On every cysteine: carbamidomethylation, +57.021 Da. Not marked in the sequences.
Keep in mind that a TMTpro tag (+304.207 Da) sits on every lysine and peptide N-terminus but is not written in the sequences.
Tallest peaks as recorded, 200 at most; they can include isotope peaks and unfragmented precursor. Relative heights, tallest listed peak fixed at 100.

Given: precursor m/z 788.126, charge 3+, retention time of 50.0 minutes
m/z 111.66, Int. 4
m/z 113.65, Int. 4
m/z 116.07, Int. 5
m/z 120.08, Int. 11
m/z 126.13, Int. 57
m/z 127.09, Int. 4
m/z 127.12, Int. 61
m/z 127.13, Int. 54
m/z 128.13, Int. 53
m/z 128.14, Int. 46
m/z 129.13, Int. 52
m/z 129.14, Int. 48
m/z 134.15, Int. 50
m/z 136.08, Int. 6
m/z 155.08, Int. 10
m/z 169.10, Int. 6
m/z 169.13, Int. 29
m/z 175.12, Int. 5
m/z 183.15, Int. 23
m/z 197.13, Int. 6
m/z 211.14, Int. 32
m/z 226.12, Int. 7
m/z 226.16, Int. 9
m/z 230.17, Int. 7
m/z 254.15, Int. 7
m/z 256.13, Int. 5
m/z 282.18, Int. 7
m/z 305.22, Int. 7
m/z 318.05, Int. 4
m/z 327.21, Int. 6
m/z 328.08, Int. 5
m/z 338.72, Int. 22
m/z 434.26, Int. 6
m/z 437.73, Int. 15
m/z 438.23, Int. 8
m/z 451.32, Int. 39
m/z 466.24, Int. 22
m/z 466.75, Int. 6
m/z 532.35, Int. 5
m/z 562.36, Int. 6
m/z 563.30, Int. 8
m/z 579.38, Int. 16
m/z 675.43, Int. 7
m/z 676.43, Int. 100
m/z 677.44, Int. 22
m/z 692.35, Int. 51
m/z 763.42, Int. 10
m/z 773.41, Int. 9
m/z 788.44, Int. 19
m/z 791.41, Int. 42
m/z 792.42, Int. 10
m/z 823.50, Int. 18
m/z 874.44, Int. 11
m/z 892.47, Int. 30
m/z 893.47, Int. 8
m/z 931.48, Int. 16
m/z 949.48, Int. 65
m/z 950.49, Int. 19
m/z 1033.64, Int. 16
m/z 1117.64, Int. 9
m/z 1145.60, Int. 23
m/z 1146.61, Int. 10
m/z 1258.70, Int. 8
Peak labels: 120.08: imm(F), 126.13: reporter ion, 127.09: internal GP-28, 127.12: reporter ion, 127.13: reporter ion, 128.13: reporter ion, 128.14: reporter ion, 129.13: reporter ion, 129.14: reporter ion, 134.15: reporter ion, 155.08: internal GP, 169.10: internal AP, 169.13: internal PV-28, 183.15: internal PL-28, 197.13: internal PV, 211.14: internal PL, 254.15: internal GPV, 256.13: internal TGP, 282.18: internal IAP, 305.22: whole tag, 338.72: y3^2, 434.26: b1, 451.32: y1, 562.36: y2-17, 563.30: b2, 579.38: y2, 676.43: y3, 677.44: y3 isotope, 692.35: b3, 763.42: a4, 773.41: b4-18, 791.41: b4, 792.42: b4 isotope, 823.50: y4, 874.44: b5-18, 892.47: b5, 893.47: b5 isotope, 931.48: b6-18, 949.48: b6, 950.49: b6 isotope, 1033.64: y6, 1145.60: b8, 1146.61: b8 isotope, 1258.70: b9
Peptide call: EEEVTGPVIAPLFPQK, probability 99%
Modifications: only the fixed ones | Molecular formula: C97[13C]14H178N20[15N]4O31 | Monoisotopic mass: 2361.3441 Da | Intensity explained: 88% | Bond coverage: 13 of 15 | Protein match: U5 small nuclear ribonucleoprotein 200 kDa helicase (Snrnp200, Q6P4T2) | Protein positions: 2044-2059 | Taxon: Mus musculus | Measured neutral mass: 2361.356 Da | Residues the ladder does not order: P7-V8, P11-L12

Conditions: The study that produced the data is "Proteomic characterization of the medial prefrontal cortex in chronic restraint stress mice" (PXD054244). The origin of the sample is Mus musculus. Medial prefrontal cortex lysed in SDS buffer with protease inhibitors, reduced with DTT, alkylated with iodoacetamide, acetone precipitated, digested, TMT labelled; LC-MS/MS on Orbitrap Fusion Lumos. The sample: material: medial prefrontal cortex. Proteins were subjected to digestion with trypsin. Acquisition was done on Orbitrap Fusion Lumos.